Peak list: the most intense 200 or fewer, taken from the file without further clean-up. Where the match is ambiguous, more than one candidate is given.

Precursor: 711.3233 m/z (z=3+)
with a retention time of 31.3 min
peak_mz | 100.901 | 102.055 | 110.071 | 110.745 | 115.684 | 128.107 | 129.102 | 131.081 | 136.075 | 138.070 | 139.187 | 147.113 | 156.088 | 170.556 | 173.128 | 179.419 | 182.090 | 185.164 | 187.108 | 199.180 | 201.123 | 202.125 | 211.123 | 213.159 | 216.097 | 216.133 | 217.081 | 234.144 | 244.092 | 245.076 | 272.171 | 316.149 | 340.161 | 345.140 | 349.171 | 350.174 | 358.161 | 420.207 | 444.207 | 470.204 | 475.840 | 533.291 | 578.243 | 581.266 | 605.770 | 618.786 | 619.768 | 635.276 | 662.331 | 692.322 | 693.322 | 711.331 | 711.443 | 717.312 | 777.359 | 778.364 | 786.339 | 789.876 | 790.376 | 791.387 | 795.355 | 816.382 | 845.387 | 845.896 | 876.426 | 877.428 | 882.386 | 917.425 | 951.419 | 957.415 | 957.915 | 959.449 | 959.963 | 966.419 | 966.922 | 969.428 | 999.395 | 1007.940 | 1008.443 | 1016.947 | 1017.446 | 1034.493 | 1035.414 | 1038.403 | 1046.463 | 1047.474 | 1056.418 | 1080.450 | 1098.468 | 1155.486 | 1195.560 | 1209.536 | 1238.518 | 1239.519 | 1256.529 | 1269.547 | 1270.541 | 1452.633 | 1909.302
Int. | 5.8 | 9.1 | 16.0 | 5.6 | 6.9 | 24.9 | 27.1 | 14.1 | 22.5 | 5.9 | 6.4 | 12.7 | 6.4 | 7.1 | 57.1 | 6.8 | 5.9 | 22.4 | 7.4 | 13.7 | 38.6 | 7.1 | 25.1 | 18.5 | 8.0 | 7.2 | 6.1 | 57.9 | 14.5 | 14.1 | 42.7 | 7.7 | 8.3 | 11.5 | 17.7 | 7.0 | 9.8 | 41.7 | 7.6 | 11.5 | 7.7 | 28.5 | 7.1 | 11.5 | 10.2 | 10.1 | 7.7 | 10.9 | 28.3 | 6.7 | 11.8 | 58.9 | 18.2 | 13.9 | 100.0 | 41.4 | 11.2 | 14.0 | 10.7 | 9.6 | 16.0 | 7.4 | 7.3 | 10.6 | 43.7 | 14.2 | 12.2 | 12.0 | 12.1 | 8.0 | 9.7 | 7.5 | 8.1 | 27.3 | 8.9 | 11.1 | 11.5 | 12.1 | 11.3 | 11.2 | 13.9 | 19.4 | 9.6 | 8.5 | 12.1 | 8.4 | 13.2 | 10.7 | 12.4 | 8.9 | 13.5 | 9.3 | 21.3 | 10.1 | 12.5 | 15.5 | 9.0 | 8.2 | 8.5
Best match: VTDQVHDSSEGTVDEIADSK (high)
Modified residues: none
Chemical formula: C86H138N24O39
Matched intensity: 59%
From protein: non-specific serine/threonine protein kinase (LOC116299811, A0A6P8IEL8)
Protein positions: 109-128
Peak labels:
- y1, 147.113
- y2, 234.144
- y3, 349.171
- y4, 420.207
- y5, 533.291
- y6, 662.331
- y7, 777.359
- y8, 876.426
- y10, 1034.493
- y14, 1452.633
- y18^2+, 966.419
- y19^2+, 1016.947
- b2, 201.123
- b3, 316.149
- b4, 444.207
- b7, 795.355
- b8, 882.386
- b9, 969.428
- b10, 1098.468
- b11, 1155.486
- b11^2+, 578.243
- b12, 1256.529
- y1-H2O, 129.102
- y2-H2O, 216.133
- y15-H2O^2+, 786.339
- y18-H2O^2+, 957.415
- y19-H2O^2+, 1007.940
- b9-H2O, 951.419
- b10-H2O, 1080.450
- b12-H2O, 1238.518
- b12-H2O^2+, 619.768
- a2, 173.128
- int DQ-CO, 216.097
- int TD, 217.081
- int DQ, 244.092
- int DE, 245.076
- int TDQ, 345.140
- int DEI, 358.161
- imm. E, 102.055
- imm. H, 110.071
- b2 M+1, 202.125
- y3 M+1, 350.174
- y7 M+1, 778.364
- y8 M+1, 877.428
- y18-H2O^2+ M+1, 957.915
- y18^2+ M+1, 966.922
- y19-H2O^2+ M+1, 1008.443
- y19^2+ M+1, 1017.446
- b12-H2O M+1, 1239.519

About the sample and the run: The biological material was derived from Actinia fragacea. The sample: material: nematocysts; extract: SDT buffer protein extract, trypsin digest. Protein cleavage by trypsin. Spectra were acquired on Q Exactive HF.